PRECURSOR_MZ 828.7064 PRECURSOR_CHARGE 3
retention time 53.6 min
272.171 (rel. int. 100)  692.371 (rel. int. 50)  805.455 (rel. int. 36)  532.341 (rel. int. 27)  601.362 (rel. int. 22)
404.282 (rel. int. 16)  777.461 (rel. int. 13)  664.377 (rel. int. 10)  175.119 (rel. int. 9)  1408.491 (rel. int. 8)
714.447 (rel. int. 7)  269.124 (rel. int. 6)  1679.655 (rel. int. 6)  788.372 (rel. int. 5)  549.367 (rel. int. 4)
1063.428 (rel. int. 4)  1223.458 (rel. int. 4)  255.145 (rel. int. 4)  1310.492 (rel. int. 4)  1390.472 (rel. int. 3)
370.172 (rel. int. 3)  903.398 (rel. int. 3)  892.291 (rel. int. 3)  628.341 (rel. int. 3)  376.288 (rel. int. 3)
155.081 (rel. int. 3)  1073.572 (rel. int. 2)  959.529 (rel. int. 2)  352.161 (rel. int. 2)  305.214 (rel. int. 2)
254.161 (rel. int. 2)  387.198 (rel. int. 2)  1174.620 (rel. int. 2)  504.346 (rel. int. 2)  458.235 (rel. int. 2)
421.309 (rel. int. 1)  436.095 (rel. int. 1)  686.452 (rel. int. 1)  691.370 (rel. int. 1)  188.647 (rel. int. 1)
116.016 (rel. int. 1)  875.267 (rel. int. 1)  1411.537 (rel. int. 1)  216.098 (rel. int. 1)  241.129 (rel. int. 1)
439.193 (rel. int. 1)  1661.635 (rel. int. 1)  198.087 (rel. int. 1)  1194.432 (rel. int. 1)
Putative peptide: (tmtpro)-VQC(cam)IPGNTSC(cam)C(cam)DC(cam)GLADPR (confidence 0.99)
PTMs: a TMTpro tag on the N-terminus, carbamidomethylation on C3, carbamidomethylation on C10, carbamidomethylation on C11 and carbamidomethylation on C13
Monoisotopic mass: 2483.0986 Da
Explained intensity: 84%
Bonds covered: 16 of 18
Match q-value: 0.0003
Protein match: Arf-GAP with coiled-coil, ANK repeat and PH domain-containing protein 2 (Acap2, Q5FVC7)
Taxon: Rattus norvegicus
Fragment annotation:
155.081,internal-PG
175.119,y1
198.087,internal-NT-H2O
216.098,internal-NT
254.161,y2-H2O
255.145,y2-NH3
269.124,internal-PGN
272.171,y2
305.214,cleaved tag
370.172,y3-NH3
376.288,a1
387.198,y3
404.282,b1
436.095,internal-C(cam)C(cam)D
458.235,y4
504.346,a2
532.341,b2
628.341,y6
664.377,a3
692.371,b3
777.461,a4
788.372,y7
805.455,b4
903.398,y8
959.529,b6
1063.428,y9
1073.572,b7
1174.620,b8
1223.458,y10
1310.492,y11
1411.537,y12
1661.635,y15-H2O
1679.655,y15

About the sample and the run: Material from Rattus norvegicus was analysed. Experimental condition: material: hippocampus; time: young adult (8 weeks old at start); tmt mix: ethanol gavage and water gavage rats; fraction: 19. Digestion protease: trypsin. Instrument for these spectra: Q Exactive HF.